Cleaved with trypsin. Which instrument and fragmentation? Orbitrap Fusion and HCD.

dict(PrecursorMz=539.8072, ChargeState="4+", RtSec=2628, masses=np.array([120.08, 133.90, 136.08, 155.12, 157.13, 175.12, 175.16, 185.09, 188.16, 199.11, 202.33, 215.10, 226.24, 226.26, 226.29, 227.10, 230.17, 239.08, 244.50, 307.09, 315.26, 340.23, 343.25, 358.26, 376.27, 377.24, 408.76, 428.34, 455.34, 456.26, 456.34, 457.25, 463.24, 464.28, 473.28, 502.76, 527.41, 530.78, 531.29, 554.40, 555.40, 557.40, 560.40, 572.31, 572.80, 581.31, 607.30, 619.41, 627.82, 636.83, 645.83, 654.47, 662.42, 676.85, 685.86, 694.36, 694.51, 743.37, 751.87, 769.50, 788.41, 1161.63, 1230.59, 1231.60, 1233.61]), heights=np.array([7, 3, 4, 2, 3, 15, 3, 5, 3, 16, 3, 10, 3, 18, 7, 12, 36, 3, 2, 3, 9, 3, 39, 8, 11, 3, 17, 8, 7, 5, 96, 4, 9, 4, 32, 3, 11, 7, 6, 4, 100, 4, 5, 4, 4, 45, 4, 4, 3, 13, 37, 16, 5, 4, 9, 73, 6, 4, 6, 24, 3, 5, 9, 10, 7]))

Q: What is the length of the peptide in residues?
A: 14 residues.

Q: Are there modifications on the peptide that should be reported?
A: Yes, it carries a TMT 6/10/11-plex tag on the N-terminus and a TMT 6/10/11-plex tag on K13.

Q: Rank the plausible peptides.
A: [TMT6plex]-LLVVDPETDEHFK[TMT6plex]R, confident

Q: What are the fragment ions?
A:
  120.08 immonium F
  175.12 y1
  199.11 internal-PE-CO
  215.10 internal-VD
  227.10 internal-PE
  230.17 whole tag
  315.26 a1
  340.23 y3++
  343.25 b1
  408.76 y4++
  428.34 a2
  456.34 b2
  463.24 y9+++
  464.28 y5-H2O++
  473.28 y5++
  527.41 a3
  530.78 y6++
  555.40 b3
  572.31 y7-H2O++
  572.80 y7-NH3++
  581.31 y7++
  636.83 y8-H2O++
  645.83 y8++
  654.47 b4
  662.42 y3-NH3
  694.36 y9++
  751.87 y10++
  769.50 b5

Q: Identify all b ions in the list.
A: b1, b2, b3, b4 and b5.

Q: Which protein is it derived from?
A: Na(+)/H(+) exchange regulatory cofactor NHE-RF2 (NHERF2, Q15599), residues 225 to 238.

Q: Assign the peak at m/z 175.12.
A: Ion y1 is the peak at m/z 175.12: the last residue (R), charge 1+.

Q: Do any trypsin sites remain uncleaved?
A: 1: after K13.